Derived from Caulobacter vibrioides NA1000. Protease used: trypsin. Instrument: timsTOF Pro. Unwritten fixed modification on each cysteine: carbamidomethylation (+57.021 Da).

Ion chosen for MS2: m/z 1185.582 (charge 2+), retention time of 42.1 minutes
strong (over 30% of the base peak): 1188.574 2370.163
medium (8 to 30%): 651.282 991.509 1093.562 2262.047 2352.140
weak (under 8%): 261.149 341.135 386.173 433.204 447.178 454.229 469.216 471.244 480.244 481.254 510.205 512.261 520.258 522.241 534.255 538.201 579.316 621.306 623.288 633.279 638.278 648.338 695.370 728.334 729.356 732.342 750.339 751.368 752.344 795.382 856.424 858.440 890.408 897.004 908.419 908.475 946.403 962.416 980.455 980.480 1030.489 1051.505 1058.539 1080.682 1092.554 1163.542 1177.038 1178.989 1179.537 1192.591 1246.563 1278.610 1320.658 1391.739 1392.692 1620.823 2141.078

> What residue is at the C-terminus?
K, lysine.

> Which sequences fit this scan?
TECFIVGTAAEVTPVSEVGEFK (0.99)

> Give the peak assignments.
480.244 y4
510.205 a4
520.258 int(CFIV)
538.201 b4
579.316 y5
623.288 a5
633.279 b5-H2O
651.282 b5
732.342 b6-H2O
750.339 b6
795.382 y7
890.408 b8-H2O
908.419 b8
908.475 y18-NH3 2+
991.509 y9
1092.554 y10
1179.537 b11
1278.610 b12
1320.658 y12
1620.823 y16
2370.163 p

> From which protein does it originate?
Branched-chain-amino-acid aminotransferase (ilvE, A0A0H3CB77), residues 249 to 270.

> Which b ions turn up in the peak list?
b4, b5, b6, b8, b11 and b12.

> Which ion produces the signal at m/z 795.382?
m/z 795.382 represents y7, namely the last 7 residues (SEVGEFK), charge 1+.

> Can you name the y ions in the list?
y4, y5, y7, y9, y10, y12 and y16.